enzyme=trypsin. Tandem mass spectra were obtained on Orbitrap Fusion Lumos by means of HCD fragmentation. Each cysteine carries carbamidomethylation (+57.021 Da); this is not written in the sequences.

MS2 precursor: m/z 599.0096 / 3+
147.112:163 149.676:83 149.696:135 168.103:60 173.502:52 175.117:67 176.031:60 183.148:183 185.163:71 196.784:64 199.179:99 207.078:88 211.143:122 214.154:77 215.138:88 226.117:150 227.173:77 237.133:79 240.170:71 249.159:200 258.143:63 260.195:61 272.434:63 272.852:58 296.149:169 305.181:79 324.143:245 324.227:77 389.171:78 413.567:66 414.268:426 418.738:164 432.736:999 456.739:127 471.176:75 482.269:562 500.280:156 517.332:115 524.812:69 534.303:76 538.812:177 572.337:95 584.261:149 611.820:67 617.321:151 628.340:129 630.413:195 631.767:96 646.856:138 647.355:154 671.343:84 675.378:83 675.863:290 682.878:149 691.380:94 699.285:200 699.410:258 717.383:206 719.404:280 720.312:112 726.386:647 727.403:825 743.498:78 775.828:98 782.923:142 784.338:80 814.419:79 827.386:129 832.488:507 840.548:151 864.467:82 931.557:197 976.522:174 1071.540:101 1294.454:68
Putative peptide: RLTEAGVHVIFSAPGLK (confident)
Theoretical neutral mass: 1794.0152 Da | Cleavages seen: 10 of 16 | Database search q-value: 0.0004 | Neutral mass: 1794.007 Da | Residues the ladder does not order: R1-E4, A5-G6, S12-A13, P14-G15
Peak identities:
ion	m/z
y1	147.112
y2	260.195
y4	414.268
y6	572.337
y7	719.404
y8	832.488
y9	931.557
b4	500.280
b6	628.340
b7	727.403
b8	864.467
b8++	432.736
b9++	482.269
b10++	538.812
b13++	691.380
b12-H2O++	646.856
a7	699.410
int LT	215.138
int APG	226.117
int VH	237.133
b12-H2O++ iso1	647.355